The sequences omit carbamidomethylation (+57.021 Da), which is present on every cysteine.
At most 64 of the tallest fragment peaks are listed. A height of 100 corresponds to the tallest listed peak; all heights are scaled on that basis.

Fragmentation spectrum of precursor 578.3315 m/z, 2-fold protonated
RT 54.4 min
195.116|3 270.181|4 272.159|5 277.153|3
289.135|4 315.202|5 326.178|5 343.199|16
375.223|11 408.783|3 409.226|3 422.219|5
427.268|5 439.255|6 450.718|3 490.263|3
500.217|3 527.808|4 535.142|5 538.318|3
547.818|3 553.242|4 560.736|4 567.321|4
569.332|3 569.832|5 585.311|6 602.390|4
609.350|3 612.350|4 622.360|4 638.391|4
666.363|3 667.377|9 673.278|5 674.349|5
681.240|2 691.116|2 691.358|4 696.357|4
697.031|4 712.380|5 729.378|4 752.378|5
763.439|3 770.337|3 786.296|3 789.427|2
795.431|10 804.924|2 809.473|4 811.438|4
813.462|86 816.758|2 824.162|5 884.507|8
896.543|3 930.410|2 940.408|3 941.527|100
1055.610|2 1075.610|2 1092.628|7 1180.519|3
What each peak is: b3 at 272.159 | a4 at 315.202 | b4 at 343.199 | y3 at 375.223 | internal PDIL at 439.255 | y10(2+) at 527.808 | internal PDILV at 538.318 | p-H2O(2+) at 569.332 | b8-H2O at 763.439 | y7 at 813.462 | y8 at 884.507 | y9 at 941.527
Top candidate: TLGAPDILVEK [99%]
Modified residues: none
Calculated mass: 1154.6547 Da
Error: -5.4 ppm
Intensity explained: 55%
Precursor neutral mass: 1154.648 Da

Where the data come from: The peptides come from proteins digested with trypsin. These spectra were measured on timsTOF Pro.